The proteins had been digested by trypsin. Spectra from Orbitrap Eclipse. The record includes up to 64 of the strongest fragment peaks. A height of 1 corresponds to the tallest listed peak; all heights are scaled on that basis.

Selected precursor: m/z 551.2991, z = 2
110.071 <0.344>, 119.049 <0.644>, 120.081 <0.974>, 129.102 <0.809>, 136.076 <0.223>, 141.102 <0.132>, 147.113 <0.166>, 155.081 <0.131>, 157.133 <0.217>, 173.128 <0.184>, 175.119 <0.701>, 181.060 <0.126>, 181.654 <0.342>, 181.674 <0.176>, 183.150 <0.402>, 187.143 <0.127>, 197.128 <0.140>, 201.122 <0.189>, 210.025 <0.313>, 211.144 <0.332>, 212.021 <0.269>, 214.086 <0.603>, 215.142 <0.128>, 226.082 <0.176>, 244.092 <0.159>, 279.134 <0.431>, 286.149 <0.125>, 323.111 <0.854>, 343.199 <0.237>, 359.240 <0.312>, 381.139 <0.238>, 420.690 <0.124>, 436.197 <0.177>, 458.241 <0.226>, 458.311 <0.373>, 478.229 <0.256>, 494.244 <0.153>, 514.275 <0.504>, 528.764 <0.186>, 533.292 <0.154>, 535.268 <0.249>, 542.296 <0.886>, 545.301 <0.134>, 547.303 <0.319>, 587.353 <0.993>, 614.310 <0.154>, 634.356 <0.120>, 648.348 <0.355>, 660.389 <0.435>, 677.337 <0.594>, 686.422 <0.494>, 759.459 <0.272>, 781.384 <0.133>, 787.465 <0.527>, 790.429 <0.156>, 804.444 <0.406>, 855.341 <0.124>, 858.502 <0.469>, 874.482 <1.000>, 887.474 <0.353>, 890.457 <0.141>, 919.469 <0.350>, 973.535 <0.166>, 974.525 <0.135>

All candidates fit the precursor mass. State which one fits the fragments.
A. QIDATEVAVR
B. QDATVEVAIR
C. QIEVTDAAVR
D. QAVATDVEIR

The peptide is QDATVEVAIR (B). For the b and y ions, the match counts are 2 for A, 9 for B, 2 for C and 2 for D.

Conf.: 0.99
Interpreted peaks: 175.119 = y1 | 226.082 = b2-H2O | 244.092 = b2 | 359.240 = y3 | 458.311 = y4 | 542.296 = parent-H2O++ | 587.353 = y5 | 686.422 = y6 | 787.465 = y7 | 858.502 = y8 | 973.535 = y9
Probably co-isolated: VKDVIIMAGR (2+, m/z 551.33): 343.199 = b3 | 547.303 = y5 | 660.389 = y6 | 759.459 = y7 | 874.482 = y8